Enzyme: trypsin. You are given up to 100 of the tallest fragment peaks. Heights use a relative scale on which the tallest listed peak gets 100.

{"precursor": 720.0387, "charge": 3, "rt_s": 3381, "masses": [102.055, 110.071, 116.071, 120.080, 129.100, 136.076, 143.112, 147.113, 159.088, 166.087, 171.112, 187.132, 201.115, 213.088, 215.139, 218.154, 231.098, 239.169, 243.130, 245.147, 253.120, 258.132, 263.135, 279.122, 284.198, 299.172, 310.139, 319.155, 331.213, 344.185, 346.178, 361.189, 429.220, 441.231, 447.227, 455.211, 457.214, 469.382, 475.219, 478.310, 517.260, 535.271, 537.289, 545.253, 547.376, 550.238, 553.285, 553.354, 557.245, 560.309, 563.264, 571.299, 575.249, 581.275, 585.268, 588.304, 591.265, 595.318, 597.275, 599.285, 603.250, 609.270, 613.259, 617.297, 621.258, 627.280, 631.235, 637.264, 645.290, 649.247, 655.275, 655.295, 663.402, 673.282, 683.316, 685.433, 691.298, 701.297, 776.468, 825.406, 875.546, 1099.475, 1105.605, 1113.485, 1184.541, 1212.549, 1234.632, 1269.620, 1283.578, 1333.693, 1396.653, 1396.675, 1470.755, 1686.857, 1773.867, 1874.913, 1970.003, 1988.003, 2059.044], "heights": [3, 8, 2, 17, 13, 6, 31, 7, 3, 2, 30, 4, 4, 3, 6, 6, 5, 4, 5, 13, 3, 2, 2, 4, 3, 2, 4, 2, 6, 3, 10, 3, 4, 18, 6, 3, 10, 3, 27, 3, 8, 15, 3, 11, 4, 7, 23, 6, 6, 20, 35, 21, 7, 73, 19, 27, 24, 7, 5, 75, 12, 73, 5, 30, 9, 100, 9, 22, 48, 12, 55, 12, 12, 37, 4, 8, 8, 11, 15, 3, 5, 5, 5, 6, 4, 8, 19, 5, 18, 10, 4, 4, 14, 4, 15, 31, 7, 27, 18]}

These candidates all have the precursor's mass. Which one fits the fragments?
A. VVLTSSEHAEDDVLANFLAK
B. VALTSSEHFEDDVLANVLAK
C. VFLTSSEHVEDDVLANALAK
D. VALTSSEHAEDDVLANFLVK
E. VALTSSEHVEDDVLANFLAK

It's E: VALTSSEHVEDDVLANFLAK. A count of matched b and y ions gives 9 for A, 12 for B, 3 for C, 11 for D and 18 for E.

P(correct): 0.99
Fragment annotation:
- 147.113: y1
- 218.154: y2
- 478.310: y4
- 776.468: y7
- 875.546: y8
- 1105.605: y10
- 1234.632: y11
- 1333.693: y12
- 1470.755: y13
- 1686.857: y15
- 1773.867: y16
- 1874.913: y17
- 1988.003: y18
- 2059.044: y19
- 171.112: b2
- 284.198: b3
- 825.406: b8
- 1283.578: b12
- 1970.003: y18-H2O
- 102.055: imm(E)
- 110.071: imm(H)
- 120.080: imm(F)